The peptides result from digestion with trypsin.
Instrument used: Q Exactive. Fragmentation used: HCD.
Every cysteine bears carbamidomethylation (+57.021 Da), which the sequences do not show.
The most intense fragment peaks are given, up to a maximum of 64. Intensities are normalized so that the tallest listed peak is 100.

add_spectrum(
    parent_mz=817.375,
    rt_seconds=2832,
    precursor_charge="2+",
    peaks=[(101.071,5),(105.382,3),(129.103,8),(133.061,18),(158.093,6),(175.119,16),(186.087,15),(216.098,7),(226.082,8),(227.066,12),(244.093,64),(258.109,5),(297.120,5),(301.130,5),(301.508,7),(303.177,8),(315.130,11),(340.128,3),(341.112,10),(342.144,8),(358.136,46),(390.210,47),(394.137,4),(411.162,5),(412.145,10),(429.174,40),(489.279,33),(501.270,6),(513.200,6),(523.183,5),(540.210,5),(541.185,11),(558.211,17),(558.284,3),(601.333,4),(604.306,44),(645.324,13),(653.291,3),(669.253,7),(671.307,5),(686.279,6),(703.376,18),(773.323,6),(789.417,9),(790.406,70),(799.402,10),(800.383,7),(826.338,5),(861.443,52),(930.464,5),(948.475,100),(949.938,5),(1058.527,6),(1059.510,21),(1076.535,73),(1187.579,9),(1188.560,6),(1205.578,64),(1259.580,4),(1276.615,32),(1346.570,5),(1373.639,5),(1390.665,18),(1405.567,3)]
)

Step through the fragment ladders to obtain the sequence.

The neutral mass is 1632.735 Da for the 2+ precursor at m/z 817.375.

Here is the y series, read from the C-terminus and starting from water plus a proton (19.018):
y1 175.119: +156.101 = R
y2 303.177: +128.058 = Q
y3 390.210: +87.033 = S
y4 489.279: +99.069 = V
y5 604.306: +115.027 = D
y6 703.376: +99.070 = V
y7 790.406: +87.030 = S
y8 861.443: +71.037 = A
y9 948.475: +87.032 = S
y10 1076.535: +128.060 = Q
y11 1205.578: +129.043 = E
y12 1276.615: +71.037 = A
y13 1390.665: +114.050 = N
MH+ - last y ion: 243.08 = a gap that could be D + Q, or E + N

Reading from the N-terminal end, the b series starts at a proton (1.007):
b2 244.093: +243.086 = a gap that could be D + Q, or E + N, or G + W
b3 358.136: +114.043 = N
b4 429.174: +71.038 = A
b5 558.211: +129.037 = E
b6 686.279: +128.068 = Q

That gives <243.086>NAEQSASVDVSQR; these steps do not settle the rest.

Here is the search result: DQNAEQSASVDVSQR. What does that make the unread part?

DQ weighs 243.086, for the gap of 243.086.
The peptide's calculated mass is 1632.734 Da.

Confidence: 0.99
Interpreted peaks: 948.475 y9, 1076.535 y10, 790.406 y7, 1205.578 y11, 244.093 b2, 861.443 y8, 390.210 y3, 358.136 b3, 604.306 y5, 429.174 b4, 489.279 y4, 1276.615 y12, 1059.510 y10-NH3, 1390.665 y13, 703.376 y6, 558.211 b5, 175.119 y1, 186.087 internal NA, 227.066 b2-NH3, 541.185 b5-NH3, 315.130 internal NAE, 412.145 b4-NH3, 341.112 b3-NH3, 226.082 b2-H2O, 303.177 y2, 669.253 b6-NH3, 216.098 a2, 1058.527 y10-H2O, 1188.560 y11-NH3, 158.093 y1-NH3, 686.279 b6, 930.464 y9-H2O, 540.210 b5-H2O, 411.162 b4-H2O, 297.120 internal NAE-H2O, 826.338 b8-H2O, 258.109 internal EQ, 101.071 Q immonium, 1373.639 y13-NH3, 1259.580 y12-NH3, 340.128 b3-H2O